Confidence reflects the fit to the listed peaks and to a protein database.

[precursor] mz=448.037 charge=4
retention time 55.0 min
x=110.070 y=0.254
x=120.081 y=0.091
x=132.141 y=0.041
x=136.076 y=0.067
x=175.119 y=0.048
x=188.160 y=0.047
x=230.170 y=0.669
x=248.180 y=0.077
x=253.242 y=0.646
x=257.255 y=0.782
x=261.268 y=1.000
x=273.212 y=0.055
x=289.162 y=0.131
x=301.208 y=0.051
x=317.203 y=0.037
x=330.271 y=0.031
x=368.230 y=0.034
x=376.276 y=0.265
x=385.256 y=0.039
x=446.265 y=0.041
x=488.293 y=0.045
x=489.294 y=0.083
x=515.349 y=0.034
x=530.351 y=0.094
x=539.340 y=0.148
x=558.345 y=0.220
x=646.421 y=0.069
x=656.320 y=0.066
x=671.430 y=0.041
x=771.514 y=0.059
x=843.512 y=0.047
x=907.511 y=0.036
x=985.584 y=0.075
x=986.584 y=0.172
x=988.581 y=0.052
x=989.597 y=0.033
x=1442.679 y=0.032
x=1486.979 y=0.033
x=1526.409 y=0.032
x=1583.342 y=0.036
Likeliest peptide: (tmt)-ASGIIK(tmt)DNRK(tmt)
Posterior probability: 0.90
Calculated mass: 1788.1190 Da | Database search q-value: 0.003 | Source protein: DEP domain-containing protein (MGAL_10B033962, A0A8B6E0F9) | Position in protein: 175-184 | Residues whose order the peaks leave open: S2-I4, K6-D7, N8-R9
Fragment ions: 230.170 = intact tag; 273.212 = a1; 301.208 = b1; 376.276 = y1; 515.349 = y2-17; 530.351 = a4; 558.345 = b4; 646.421 = y3; 671.430 = b5

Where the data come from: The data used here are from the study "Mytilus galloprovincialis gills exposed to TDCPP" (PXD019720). The analysed material came from Mytilus galloprovincialis. Sample conditions: run type: fraction series; material: gills; mixed conditions: control, solvent control (acetone) and TDCPP 10 µg/L at 7 and 28 days; extract: high pH reversed-phase peptide fraction; fraction: fraction 7. Proteins were cut into peptides with trypsin. Spectra from LTQ Orbitrap Elite.